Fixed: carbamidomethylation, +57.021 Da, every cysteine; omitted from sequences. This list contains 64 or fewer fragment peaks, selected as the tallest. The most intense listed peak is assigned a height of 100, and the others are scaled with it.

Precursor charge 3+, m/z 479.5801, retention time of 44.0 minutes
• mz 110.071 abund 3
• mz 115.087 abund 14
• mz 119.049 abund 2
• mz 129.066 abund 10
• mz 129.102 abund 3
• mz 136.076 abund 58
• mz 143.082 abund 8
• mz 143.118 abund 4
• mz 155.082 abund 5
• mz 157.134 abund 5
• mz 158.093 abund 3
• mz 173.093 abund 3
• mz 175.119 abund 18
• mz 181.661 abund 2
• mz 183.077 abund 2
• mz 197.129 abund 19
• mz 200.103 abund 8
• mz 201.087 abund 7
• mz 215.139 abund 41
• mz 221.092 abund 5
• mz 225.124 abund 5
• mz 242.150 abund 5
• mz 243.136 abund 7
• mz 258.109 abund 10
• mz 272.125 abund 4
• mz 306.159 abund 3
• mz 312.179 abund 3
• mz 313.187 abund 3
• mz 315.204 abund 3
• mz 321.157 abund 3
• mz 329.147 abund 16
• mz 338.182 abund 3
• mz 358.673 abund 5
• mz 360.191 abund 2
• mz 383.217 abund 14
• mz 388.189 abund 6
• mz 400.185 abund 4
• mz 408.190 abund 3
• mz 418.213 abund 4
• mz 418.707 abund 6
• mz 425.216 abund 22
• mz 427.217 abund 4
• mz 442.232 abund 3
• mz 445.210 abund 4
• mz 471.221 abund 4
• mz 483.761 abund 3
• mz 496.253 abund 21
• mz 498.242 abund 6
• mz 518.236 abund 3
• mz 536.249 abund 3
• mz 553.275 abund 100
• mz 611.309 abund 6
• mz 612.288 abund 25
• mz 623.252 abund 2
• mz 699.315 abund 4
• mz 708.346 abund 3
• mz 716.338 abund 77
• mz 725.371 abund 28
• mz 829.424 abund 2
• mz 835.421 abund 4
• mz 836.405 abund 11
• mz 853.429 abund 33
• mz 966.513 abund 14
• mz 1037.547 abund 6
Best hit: AAGAEAIQINDAHR
Confidence: 0.99
PTMs: none
Calculated mass: 1435.7168 Da
Precursor mass error: +1.2 ppm
Share of listed intensity explained: 36%
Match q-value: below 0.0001
Source protein: UPF0749 protein Rv1825 (Rv1825, P9WFG3)
Location: 193-206
Protein's organism: Mycobacterium tuberculosis
Order not fixed by the main ion series: A4-E5
Annotated peaks:
175.119  y1
312.179  y2
383.217  y3
498.242  y4
612.288  y5
725.371  y6
853.429  y7
427.217  y7^2+
966.513  y8
483.761  y8^2+
1037.547  y9
143.082  b2
200.103  b3
400.185  b5
471.221  b6
158.093  y1-NH3
708.346  y6-NH3
835.421  y7-H2O
836.405  y7-NH3
418.213  y7-H2O^2+
418.707  y7-NH3^2+
115.087  a2
258.109  GAE internal
272.125  AEA internal
313.187  AIQ internal
329.147  AGAE internal
442.232  EAIQ internal
110.071  H immonium
Probably co-isolated: ELYGASYR [z=2] - b2 243.136, y2 338.182, y3 425.216, y4 496.253, y5 553.275, y6 716.338, y7 829.424

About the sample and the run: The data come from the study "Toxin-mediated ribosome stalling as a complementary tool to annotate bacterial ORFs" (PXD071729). This sample is of Mycobacterium tuberculosis H37Rv origin. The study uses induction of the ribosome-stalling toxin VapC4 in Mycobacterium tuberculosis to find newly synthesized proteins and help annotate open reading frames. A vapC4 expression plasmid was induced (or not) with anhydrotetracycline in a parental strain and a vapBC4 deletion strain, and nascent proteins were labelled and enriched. The proteins were cleaved with trypsin. Instrument: Orbitrap Eclipse.